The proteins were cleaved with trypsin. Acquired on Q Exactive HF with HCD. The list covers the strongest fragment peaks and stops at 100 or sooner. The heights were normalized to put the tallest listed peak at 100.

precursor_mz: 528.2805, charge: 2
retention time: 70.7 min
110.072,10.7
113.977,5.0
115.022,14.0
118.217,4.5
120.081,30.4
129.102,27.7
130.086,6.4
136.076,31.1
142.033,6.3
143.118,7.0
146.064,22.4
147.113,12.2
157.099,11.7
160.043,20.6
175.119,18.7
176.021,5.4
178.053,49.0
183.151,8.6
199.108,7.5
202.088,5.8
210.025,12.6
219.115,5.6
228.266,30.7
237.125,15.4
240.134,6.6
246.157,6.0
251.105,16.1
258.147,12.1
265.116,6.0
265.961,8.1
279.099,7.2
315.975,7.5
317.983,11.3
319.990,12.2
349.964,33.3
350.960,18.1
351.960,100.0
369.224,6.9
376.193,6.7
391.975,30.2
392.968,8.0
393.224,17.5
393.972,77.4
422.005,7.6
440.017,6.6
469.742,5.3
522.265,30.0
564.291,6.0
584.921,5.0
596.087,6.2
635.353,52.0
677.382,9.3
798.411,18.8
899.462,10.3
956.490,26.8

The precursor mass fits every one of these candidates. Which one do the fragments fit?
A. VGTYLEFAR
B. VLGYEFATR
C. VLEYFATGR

Option A: VGTYLEFAR.

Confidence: 99%
Explained peaks: 120.081 F immonium, 129.102 a2, 136.076 Y immonium, 157.099 b2, 175.119 y1, 240.134 b3-H2O, 246.157 y2, 258.147 b3, 376.193 y3-NH3, 393.224 y3, 469.742 y8-H2O²⁺, 522.265 y4, 635.353 y5, 798.411 y6, 899.462 y7, 956.490 y8